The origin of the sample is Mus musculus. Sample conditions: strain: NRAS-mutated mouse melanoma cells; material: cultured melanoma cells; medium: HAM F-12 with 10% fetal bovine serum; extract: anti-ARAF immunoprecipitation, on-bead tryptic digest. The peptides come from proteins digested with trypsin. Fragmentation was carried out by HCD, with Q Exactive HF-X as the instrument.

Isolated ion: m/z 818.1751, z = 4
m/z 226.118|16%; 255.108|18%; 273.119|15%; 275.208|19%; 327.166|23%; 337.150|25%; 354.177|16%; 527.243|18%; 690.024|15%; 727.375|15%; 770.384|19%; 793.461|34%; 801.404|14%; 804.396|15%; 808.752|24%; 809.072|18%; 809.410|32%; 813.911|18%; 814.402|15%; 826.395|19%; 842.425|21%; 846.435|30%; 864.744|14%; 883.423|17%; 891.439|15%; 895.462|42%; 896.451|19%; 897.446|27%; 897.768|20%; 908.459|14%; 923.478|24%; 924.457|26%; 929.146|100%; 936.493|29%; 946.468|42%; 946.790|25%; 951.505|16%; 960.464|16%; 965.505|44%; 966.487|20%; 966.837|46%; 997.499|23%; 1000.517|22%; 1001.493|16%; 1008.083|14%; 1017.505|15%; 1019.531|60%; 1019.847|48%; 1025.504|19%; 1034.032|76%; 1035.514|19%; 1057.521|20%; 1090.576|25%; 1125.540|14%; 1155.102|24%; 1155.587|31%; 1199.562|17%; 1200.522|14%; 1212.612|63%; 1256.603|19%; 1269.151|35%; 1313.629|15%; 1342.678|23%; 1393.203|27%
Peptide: VNGTITFIDEIHNDDGVWLRLNEETIKK (prob. 99%)
Modifications: none; Calculated monoisotopic mass: 3268.6728 Da; Precursor error: -0.5 ppm; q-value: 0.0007; Measured neutral mass: 3268.671 Da; Order not fixed by the main ion series: V1-N2, N13-D15, G16-I26
Explained peaks: 275.208 = y2 +KK, 793.461 = y13^2+, 965.505 = y16^2+ +NDD, 1034.032 = y17^2+ +H, 1090.576 = y18^2+ +I, 727.375 = y18^3+, 1155.102 = y19^2+ +E, 1212.612 = y20^2+ +D, 808.752 = y20^3+, 1269.151 = y21^2+ +I, 846.435 = y21^3+, 1342.678 = y22^2+ +F, 895.462 = y22^3+, 1393.203 = y23^2+ +T, 929.146 = y23^3+, 966.837 = y24^3+ +I, 1000.517 = y25^3+ +T, 1019.531 = y26^3+ +G, 1025.504 = y17-NH3^2+, 354.177 = b4-H2O, 813.911 = precursor-NH3^4+, 255.108 = int(NGT-H2O), 273.119 = int(NGT)